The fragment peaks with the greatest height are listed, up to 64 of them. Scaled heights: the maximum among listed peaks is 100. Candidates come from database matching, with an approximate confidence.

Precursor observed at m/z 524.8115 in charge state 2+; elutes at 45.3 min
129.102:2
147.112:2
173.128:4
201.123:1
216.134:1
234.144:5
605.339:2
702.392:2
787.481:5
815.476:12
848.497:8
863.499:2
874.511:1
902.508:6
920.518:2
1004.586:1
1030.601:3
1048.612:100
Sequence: SIFRTPISK, very strong, 99%
Mods: none
Share of listed intensity explained: 95%
Bond coverage: 5 of 8
Protein match: Abnormal spindle-like microcephaly-associated protein (ASPM, Q8IZT6)
Protein's organism: Homo sapiens
Fragment ions:
129.102:2 [y1-H2O]
147.112:2 [y1]
173.128:4 [a2]
201.123:1 [b2]
216.134:1 [y2-H2O]
234.144:5 [y2]
605.339:2 [b5]
702.392:2 [b6]
787.481:5 [a7]
815.476:12 [b7]
848.497:8 [y7]
863.499:2 [?]
874.511:1 [a8]
902.508:6 [b8]
920.518:2 [?]
1004.586:1 [?]
1030.601:3 [?]
1048.612:100 [p]

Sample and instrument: The sample originates from Homo sapiens. Recorded for this sample: strain: Jurkat; material: cells; health: T-cell acute lymphoblastic leukemia; treatment: lysis with sodium deoxycholate; dose: 0.25% (w/v); extract: HLA class I immunoprecipitation (W6/32); fraction: pooled odd fractions. Prep note: protease digestion skipped. The data come from Orbitrap Fusion Lumos.